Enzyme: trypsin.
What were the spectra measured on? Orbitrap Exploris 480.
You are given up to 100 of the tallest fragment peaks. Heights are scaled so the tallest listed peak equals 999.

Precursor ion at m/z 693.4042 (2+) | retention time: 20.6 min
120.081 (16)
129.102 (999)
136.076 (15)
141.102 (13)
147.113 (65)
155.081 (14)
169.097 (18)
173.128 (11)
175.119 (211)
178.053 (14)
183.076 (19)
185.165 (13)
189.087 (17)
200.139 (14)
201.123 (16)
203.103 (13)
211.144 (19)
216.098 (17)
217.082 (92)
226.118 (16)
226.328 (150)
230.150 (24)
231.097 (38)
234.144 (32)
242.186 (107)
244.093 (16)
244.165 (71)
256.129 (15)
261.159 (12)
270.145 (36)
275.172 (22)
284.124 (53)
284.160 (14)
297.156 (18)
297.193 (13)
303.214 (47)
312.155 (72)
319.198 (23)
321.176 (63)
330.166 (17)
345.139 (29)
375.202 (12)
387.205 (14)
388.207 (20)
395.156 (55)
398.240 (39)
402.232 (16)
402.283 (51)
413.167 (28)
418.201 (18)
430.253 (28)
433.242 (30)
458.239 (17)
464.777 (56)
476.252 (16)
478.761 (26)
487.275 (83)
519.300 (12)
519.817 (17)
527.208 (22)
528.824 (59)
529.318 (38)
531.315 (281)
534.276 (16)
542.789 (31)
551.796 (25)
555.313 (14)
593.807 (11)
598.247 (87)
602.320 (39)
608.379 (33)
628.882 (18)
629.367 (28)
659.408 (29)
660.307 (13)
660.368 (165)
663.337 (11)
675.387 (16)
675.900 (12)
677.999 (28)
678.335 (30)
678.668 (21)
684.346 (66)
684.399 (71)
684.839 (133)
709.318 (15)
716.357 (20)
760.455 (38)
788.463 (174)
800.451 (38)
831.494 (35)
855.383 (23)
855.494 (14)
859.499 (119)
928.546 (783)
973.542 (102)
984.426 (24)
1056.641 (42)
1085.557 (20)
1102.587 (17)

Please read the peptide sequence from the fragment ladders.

The 2+ precursor ion, m/z 693.4042, has neutral mass 1384.794 Da.

y series, reading in from the C-terminus, initial value water plus a proton (19.018):
y1 147.113: +128.095 = K
y2 234.144: +87.031 = S
y3 321.176: +87.032 = S
y5 531.315: +210.139 = maybe L/I + P; order not shown
y6 659.408: +128.093 = K
y7 760.455: +101.047 = T
y8 831.494: +71.039 = A
y9 928.546: +97.052 = P
y10 1056.641: +128.095 = K
Difference between MH+ and the last y ion: 329.16 = residues left unassigned

b series, read from the N-terminus, beginning at a proton (1.007):
b2 217.082: +216.075 = maybe D + T, or E + S; order not shown
b3 330.166: +113.084 = L/I
b5 555.313: +225.147 = maybe K + P; order not shown
b(n) 855.494: +300.181 = residues left unassigned

Partial sequence: <216.075>LKPATK<210.139>SSK. L stands for leucine or isoleucine, which have the same mass.

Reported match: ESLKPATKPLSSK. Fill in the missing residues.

ES weighs 216.075, for the gap of 216.075.
PL weighs 210.137, for the gap of 210.139.
Whole peptide: calculated 1384.793 Da, measured 1384.794.

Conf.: 0.99
Assignments:
147.113	y1
234.144	y2
321.176	y3
531.315	y5
659.408	y6
760.455	y7
831.494	y8
928.546	y9
464.777	y9++
1056.641	y10
528.824	y10++
628.882	y12++
217.082	b2
330.166	b3
555.313	b5
855.494	b8
129.102	y1-H2O
519.817	y10-H2O++
312.155	b3-H2O
189.087	a2
684.399	precursor-H2O++
270.145	int PAT
297.193	int KPA
398.240	int KPAT
608.379	int PATKPL